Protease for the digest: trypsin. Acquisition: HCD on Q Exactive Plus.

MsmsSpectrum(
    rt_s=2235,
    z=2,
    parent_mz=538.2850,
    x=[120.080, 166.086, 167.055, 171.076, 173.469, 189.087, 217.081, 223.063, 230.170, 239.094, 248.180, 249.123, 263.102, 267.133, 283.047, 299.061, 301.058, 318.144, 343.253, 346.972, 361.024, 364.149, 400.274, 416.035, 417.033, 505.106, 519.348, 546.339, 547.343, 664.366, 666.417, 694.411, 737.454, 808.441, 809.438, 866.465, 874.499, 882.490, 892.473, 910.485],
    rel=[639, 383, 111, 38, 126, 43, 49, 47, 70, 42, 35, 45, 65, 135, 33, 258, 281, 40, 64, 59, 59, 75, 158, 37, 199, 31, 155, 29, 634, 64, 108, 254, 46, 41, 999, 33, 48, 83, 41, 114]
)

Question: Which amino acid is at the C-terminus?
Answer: F, phenylalanine.

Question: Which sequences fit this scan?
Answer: [+229.1629]-LGFFDTF
Match confidence: 0.99
Lower-ranked matches: nothing close

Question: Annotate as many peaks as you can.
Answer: 809.44: b5, 120.08: Imm-F, 547.34: b3, 166.09: y1, 694.41: b4, 400.27: b2, 519.35: a3, 267.13: y2, 910.49: b6, 666.42: a4, 882.49: a6, 364.15: y3-H2O, 230.17: whole tag, 263.10: internal-FD, 343.25: b1, 217.08: internal-DT, 249.12: y2-H2O, 189.09: internal-DT-CO, 892.47: b6-H2O

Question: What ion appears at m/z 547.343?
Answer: m/z 547.343 = b3; the first 3 residues (LGF), charge 1+.